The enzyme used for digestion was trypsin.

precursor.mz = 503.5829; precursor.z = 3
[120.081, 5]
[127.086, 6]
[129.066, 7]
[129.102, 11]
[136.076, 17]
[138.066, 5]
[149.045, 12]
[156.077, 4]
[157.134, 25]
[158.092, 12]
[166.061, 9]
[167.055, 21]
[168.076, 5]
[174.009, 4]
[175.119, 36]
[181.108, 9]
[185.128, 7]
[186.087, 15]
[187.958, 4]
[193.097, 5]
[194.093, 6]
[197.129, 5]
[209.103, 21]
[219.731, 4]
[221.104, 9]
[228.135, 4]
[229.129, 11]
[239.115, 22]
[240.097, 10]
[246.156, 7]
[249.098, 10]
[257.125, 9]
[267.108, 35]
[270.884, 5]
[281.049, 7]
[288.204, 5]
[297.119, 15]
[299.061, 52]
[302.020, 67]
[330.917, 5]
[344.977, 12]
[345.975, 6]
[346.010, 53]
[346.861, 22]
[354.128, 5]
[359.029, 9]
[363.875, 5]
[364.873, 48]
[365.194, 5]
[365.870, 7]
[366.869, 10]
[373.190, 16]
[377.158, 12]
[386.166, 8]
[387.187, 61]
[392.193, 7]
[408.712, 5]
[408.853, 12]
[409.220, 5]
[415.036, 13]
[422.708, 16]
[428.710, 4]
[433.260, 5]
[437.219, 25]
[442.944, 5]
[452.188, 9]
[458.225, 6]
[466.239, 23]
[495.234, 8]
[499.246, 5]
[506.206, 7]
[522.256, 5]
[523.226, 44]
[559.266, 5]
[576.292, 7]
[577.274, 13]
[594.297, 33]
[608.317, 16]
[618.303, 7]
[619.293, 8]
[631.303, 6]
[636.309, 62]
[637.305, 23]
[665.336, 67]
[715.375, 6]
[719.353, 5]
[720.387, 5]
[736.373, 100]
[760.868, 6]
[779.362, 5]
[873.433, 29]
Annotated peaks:
y7	736.37
y6	665.34
b6	636.31
b7++	387.19
b5	523.23
y1	175.12
b2	267.11
y5	594.30
y8	873.43
AI-CO internal	157.13
y8++	437.22
y4	466.24
a2	239.12
HA internal	209.10
imm Y	136.08
b8++	422.71
a6	608.32
QG internal	186.09
y5-NH3	577.27
y1-NH3	158.09
b3-H2O	377.16
y2-NH3	229.13
b2-H2O	249.10
b4	452.19
QGA internal	257.13
HA-CO internal	181.11
a5	495.23
EQGA internal	386.17
GA internal	129.07
y3-NH3	392.19
AI internal	185.13
b6-H2O	618.30
y2	246.16
b9++	458.23
y7-NH3	719.35
b10++	522.26
y3	409.22
y8-NH3++	428.71
Plausible peptides:
1. HEQGAIHAAQGYAR (secure, 99%)
Formula: C64H97N23O20 | Calculated mass: 1507.7280 Da | Share of listed intensity explained: 57% | Bonds covered: 11 of 13 | Neutral mass: 1507.727 Da | Order not fixed by the main ion series: H1-E2, Q3-G4